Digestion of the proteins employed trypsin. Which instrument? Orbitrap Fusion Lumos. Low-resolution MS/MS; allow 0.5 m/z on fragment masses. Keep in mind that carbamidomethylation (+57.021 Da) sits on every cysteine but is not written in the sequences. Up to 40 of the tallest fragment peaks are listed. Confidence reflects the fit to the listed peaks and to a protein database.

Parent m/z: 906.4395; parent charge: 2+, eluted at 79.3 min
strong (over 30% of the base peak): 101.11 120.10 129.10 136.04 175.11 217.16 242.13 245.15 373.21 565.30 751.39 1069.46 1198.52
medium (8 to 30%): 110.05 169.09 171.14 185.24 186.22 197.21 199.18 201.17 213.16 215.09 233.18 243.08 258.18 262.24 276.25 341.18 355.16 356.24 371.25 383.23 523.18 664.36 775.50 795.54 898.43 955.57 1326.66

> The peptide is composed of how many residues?
15 residues.

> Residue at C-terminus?
Arginine, R.

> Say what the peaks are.
175.11  y1 +R
565.30  y4 +NFE
664.36  y5 +V
751.39  y6 +S
898.43  y7 +F
955.57  y8 +G
1069.46  y9 +N
1198.52  y10 +E
1326.66  y11 +Q
245.15  b2 +ML
373.21  b3 +Q
775.50  y13-H2O++
355.16  b3-H2O
217.16  a2
120.10  Imm-F

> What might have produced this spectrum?
MLQLQENGFSVNFER
Probability: 0.99
Also possible: none found

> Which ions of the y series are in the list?
y1, y4, y5, y6, y7, y8, y9, y10 and y11.